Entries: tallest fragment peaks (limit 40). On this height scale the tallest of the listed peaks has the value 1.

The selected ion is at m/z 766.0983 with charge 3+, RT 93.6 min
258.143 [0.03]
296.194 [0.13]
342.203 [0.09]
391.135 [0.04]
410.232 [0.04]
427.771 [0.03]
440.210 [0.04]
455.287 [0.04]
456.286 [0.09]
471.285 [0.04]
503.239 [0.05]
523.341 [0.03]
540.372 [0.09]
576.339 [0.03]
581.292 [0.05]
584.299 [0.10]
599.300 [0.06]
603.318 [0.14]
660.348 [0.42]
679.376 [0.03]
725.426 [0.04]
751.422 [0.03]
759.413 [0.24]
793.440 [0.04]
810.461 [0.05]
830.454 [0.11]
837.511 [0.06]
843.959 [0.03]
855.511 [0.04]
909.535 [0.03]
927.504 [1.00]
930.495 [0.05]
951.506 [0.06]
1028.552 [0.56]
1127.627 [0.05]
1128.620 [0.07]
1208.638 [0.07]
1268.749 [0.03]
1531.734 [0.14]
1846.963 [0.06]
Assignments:
| m/z | ion |
|---|---|
| 603.318 | y5 |
| 660.348 | y6 |
| 759.413 | y7 |
| 830.454 | y8 |
| 927.504 | y9 |
| 1028.552 | y10 |
| 1127.627 | y11 |
| 342.203 | b3 |
| 455.287 | b4 |
| 855.511 | b8 |
| 1268.749 | b12 |
| 837.511 | b8-H2O |
Peptide: ELVLLSVTNTVVTPAVGPMISR - probable
Mods: none
Molecular formula: C102H178N26O31S
Cleavages seen: 10 of 21
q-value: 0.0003
Protein match: Vitellogenin 3, phosvitinless isoform X1 (vtg3, A0A1S3T3I9)
Protein positions: 261-282
Order not shown by the fragments: E1-V3, L5-T8, N9-V11, P18-R22

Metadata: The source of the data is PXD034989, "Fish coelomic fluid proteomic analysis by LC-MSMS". The peptides result from digestion with trypsin. Data were collected on timsTOF Pro.